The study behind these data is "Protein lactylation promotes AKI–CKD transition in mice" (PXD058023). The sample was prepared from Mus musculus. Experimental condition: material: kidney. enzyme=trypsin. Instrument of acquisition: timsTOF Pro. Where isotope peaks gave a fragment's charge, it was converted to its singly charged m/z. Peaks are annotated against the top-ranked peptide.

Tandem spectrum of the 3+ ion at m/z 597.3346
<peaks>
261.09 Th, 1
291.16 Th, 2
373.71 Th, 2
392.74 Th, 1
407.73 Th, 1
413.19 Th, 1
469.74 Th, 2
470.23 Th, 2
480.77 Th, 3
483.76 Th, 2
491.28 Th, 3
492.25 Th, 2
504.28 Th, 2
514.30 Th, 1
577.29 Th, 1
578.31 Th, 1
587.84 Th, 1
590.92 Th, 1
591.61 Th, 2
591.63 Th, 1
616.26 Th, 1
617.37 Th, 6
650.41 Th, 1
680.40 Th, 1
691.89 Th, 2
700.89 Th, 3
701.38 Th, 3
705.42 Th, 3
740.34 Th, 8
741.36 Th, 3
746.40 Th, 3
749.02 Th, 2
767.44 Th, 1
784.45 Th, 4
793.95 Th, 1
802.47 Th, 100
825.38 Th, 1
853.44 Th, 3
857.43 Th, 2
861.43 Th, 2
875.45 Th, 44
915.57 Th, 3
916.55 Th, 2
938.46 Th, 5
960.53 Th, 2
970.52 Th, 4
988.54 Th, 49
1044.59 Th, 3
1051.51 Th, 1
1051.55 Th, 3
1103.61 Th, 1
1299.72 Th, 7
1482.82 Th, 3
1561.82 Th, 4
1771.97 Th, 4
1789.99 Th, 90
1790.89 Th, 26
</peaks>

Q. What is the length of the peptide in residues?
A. Residues: 15.

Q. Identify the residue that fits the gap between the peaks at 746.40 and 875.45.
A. Subtraction gives 129.05, which matches the residue mass of glutamate (E) (129.04).

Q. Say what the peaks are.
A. 291.16 = y3, 491.28 = y5, 705.42 = y6, 802.47 = y7, 1044.59 = y9, 504.28 = b4, 617.37 = b5, 746.40 = b6, 373.71 = b6²⁺, 875.45 = b7, 988.54 = b8, 1299.72 = b10, 700.89 = b11²⁺, 784.45 = y7-H2O, 392.74 = y7-H2O²⁺, 578.31 = y10-H2O²⁺, 970.52 = b8-H2O, 691.89 = b11-H2O²⁺, 1482.82 = b12-NH3, 1789.99 = precursor

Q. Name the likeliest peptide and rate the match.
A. KVEFIEELPK[hydroxyisobutyryl]TVSGK [high, 90%]

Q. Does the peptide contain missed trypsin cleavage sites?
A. n = 1; after K1.

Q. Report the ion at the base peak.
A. m/z 802.47 represents y7, namely the last 7 residues (PKTVSGK), charge 1+.

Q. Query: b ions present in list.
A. b4, b5, b6, b7, b8, b10 and b11.

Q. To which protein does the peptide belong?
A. Acyl-coenzyme A synthetase ACSM3, mitochondrial (Acsm3, Q3UNX5), residues 552 to 566.